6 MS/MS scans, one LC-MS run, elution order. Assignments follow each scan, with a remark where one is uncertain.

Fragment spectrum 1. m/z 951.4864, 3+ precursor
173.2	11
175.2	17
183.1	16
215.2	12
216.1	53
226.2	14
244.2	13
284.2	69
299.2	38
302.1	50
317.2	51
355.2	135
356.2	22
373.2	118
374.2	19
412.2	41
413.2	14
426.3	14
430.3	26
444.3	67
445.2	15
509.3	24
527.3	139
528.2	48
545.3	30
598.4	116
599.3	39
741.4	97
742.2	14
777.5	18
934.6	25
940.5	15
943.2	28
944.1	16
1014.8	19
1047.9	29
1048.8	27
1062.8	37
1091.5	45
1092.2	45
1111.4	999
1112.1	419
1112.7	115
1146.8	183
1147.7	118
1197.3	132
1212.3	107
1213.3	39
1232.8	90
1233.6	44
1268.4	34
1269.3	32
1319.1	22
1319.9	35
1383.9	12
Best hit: SQTIIQSGAVIDCEDKN[+0.9840]GNTPLHIAAR
Probability correct: 40%
Could also be: SQTIIQSGAVIDCEDKNGNTPLHIAAR picked at isotope +1, probability 40%; SQTIIQSGAVIDCEDKNGN[+0.9840]TPLHIAAR, probability 5%
Protein: Serine/threonine-protein phosphatase 6 regulatory ankyrin repeat subunit A (ANKRD28, O15084)
Position in protein: 322-348
Protein's organism: Homo sapiens
Measured neutral mass: 2851.437 Da
Assignments (first sequence): y1 (175.2) | b2 (216.1) | y5^2 (284.2) | b7-17 (741.4) | b7-17 M+1 (742.2) | y17^2 (934.6) | y21^2 (1091.5) | y22-18^2 or y11-18 (1146.8) | y23^2 or b23^2 (1212.3) | y25^2 (1319.1)

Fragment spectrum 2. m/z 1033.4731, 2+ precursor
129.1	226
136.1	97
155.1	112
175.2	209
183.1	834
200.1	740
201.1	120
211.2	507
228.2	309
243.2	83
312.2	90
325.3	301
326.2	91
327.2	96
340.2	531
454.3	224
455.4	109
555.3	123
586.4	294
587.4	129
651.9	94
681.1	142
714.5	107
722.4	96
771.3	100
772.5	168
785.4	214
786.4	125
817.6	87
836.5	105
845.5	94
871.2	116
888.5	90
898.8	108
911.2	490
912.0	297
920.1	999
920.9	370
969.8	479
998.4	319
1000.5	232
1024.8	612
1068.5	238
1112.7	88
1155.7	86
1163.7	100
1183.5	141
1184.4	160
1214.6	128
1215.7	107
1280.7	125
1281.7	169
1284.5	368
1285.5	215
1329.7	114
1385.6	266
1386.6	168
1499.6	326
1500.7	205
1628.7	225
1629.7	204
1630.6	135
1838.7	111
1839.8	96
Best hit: NLPIENTTDCLSTM[+15.9949]AS[-18.0106]VCR
Probability correct: 15%
Could also be: NLPIENTTDCLS[-18.0106]TM[+15.9949]ASVCR, probability 10%; NLPIENTTDCLST[-18.0106]M[+15.9949]ASVCR, probability 10%
Measured neutral mass: 2064.932 Da
Assignments (first sequence): y1 (175.2) | a2 (200.1) | b2-17 (211.2) | b2 (228.2) | b3 (325.3) | y17^2 (920.1) | b9 (998.4) | prec-18^2 (1024.8) | y10 (1068.5) | y11 (1183.5) | b11 (1214.6) | b11 M+1 (1215.7) | y12 (1284.5) | y12 M+1 (1285.5) | y13 (1385.6) | y13 M+1 (1386.6) | y14 (1499.6) | y14 M+1 (1500.7) | y15 (1628.7) | y15 M+1 (1629.7) | y17 (1838.7) | y17 M+1 (1839.8)

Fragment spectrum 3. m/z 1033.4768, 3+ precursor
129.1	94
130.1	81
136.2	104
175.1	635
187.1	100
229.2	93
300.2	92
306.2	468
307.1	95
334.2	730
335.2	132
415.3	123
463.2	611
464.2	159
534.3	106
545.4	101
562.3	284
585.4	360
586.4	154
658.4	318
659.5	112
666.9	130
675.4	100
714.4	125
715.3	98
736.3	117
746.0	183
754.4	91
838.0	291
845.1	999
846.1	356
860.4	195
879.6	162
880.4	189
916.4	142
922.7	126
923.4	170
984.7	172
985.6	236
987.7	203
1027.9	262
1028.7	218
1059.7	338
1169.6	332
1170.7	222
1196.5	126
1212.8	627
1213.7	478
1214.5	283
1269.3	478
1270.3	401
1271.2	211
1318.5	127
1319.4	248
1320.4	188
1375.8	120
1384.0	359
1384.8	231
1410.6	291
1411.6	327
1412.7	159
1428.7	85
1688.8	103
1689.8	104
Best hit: FWEVISD[Dehydrated]EHGIDPTGTYHGDSDLQLER
Probability correct: 35%
Could also be: FWEVISDE[Dehydrated]HGIDPTGTYHGDSDLQLER, probability 20%; FWEVIS[Dehydrated]DEHGIDPTGTYHGDSDLQLER, probability 20%; FWEVISDEHGID[Dehydrated]PTGTYHGDSDLQLER, probability 10%
Measured neutral mass: 3097.409 Da
Assignments (first sequence): Imm-Y (136.2) | y1 (175.1) | a2 (306.2) | b2 (334.2) | b3 (463.2) | b3 M+1 (464.2) | a4 (534.3) | y4 (545.4) | b4 (562.3) | y10^2 (585.4) | y5 (658.4) | y5 M+1 (659.5) | y11^2 (666.9) | b5 (675.4) | y13^2 (746.0) | b13^2 (754.4) | y15^2 (845.1) | y7 (860.4) | y24^3 (879.6) | y25^3 (922.7) | y26^3 (984.7) | y18^2 (987.7) | prec-18^3 (1027.9) | y10 (1169.6) | y10 M+1 (1170.7) | y22^2 (1212.8) | y23^2 (1269.3) | y24^2 (1318.5) | b12 (1410.6) | y15 (1688.8) | y15 M+1 (1689.8)

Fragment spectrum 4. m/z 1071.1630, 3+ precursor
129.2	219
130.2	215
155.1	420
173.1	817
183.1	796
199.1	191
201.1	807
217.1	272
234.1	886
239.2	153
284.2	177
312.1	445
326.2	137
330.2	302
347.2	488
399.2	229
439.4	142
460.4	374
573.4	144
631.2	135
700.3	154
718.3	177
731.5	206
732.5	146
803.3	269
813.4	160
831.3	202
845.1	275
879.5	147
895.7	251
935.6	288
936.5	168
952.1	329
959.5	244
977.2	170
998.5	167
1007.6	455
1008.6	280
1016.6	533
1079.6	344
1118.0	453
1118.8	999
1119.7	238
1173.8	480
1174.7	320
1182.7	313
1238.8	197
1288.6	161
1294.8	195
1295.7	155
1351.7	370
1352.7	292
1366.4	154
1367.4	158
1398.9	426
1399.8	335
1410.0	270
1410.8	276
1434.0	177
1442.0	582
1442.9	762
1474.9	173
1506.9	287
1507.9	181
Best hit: ESE[-18.0106]SCDCLQGFQLTHSLGGGTGSGM[+15.9949]GTLLISK
Probability correct: 10%
Could also be: ESESCD[-18.0106]CLQGFQLTHSLGGGTGSGM[+15.9949]GTLLISK, probability 10%; ESES[-18.0106]CDCLQGFQLTHSLGGGTGSGM[+15.9949]GTLLISK, probability 5%; E[-18.0106]SESCDCLQGFQLTHSLGGGTGSGM[+15.9949]GTLLISK, probability 5%
Measured neutral mass: 3210.467 Da
Assignments (first sequence): y1-18 (129.2) | b2-18 (199.1) | b2 (217.1) | y2 (234.1) | y3 (347.2) | y4 (460.4) | y5 (573.4) | y7 (731.5) | b8-18 (831.3) | y18^2 (845.1) | y19^2 (895.7) | y9 (935.6) | y9 M+1 (936.5) | y20^2 (952.1) | b18^2 (959.5) | b9 (977.2) | y11 (1079.6) | y23^2 (1118.0) | y25^2 (1238.8) | y14 (1294.8) | y14 M+1 (1295.7) | y15 (1351.7) | y15 M+1 (1352.7) | y28^2 (1398.9) | y29^2 (1442.9)

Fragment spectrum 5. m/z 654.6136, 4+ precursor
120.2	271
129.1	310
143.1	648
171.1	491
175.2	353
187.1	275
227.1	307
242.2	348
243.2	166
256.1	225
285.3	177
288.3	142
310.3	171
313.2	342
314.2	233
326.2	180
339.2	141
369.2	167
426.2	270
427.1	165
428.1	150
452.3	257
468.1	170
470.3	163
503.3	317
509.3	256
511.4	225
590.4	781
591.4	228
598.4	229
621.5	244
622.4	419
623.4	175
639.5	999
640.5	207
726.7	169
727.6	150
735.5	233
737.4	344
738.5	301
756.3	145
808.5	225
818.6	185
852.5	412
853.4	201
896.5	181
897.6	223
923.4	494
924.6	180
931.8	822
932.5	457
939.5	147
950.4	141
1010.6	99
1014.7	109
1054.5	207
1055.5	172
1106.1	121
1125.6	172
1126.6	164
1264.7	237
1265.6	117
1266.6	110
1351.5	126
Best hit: AVAALLTIPEVGKSPIMADFSSQIR picked at isotope +1
Probability correct: 99%
Could also be: none
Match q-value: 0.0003
Protein: Cullin-associated NEDD8-dissociated protein 2 (CAND2, O75155)
Position in protein: 1184-1208
Protein's organism: Homo sapiens
Measured neutral mass: 2614.425 Da (M+1 peak)
Assignments: Imm-F (120.2) | a2 (143.1) | b2 (171.1) | y1 (175.2) | b3 (242.2) | a4 (285.3) | y2 (288.3) | b4 (313.2) | y6^2 (369.2) | b5 (426.2) | y4 (503.3) | a6 (511.4) | y5 (590.4) | y5 M+1 (591.4) | y17^3 (621.5) | b7-18 (622.4) | b7-18 M+1 (623.4) | b8-18 (735.5) | y6 (737.4) | y15^2 (818.6) | y7 (852.5) | y7 M+1 (853.4) | y8 (923.4) | y8 M+1 (924.6) | y17^2 (931.8) | b19^2 (939.5) | y9 (1054.5) | y9 M+1 (1055.5) | y11 (1264.7) | y11 M+1 (1265.6)

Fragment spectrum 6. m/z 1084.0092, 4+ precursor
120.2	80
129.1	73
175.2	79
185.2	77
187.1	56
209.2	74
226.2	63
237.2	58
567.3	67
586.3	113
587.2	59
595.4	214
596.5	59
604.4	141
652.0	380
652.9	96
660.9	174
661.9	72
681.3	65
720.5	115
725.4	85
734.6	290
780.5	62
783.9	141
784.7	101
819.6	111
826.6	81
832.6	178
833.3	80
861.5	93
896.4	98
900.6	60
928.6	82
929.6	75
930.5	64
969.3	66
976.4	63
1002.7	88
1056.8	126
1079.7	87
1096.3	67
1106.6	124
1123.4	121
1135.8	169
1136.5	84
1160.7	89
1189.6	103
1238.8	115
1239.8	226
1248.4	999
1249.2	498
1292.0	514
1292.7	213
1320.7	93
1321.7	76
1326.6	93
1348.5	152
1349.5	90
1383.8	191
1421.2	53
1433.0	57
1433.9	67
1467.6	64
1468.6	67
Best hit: SSECMKDDPITLFVALSPQGTAQ[+0.9840]GELFLDDGHTFNYQTR
Probability correct: 35%
Could also be: SSECMKDDPITLFVALSPQ[+0.9840]GTAQGELFLDDGHTFNYQTR, probability 25%; SSECMKDDPITLFVALSPQGTAQGELFLDDGHTFNYQTR picked at isotope +1, probability 15%
Measured neutral mass: 4332.008 Da
Assignments (first sequence): Imm-F (120.2) | y4 (567.3) | b11^2 (604.4) | b12-18^2 (652.0) | b12^2 (660.9) | y5 (681.3) | b13^2 (734.6) | b14^2 (783.9) | b15^2 (819.6) | b8 (896.4) | y15^2 (928.6) | b9-17 (976.4) | prec-18^4 (1079.7) | b10 (1106.6) | y9 (1123.4) | y20^2 (1136.5) | b11-18 (1189.6) | y10 (1238.8) | b24^2 or y22-18^2 (1239.8) | y22^2 (1248.4) | y23^2 (1292.0) | b12 (1320.7) | b12 M+1 (1321.7) | y24^2 (1348.5) | y26^2 (1433.9) | b13 (1467.6) | b13 M+1 (1468.6)

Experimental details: Taxon: Homo sapiens. Digested with trypsin. The mass spectrometer used was Orbitrap Fusion, with HCD as the fragmentation method. The fragment scans are low resolution (about ±0.5 m/z).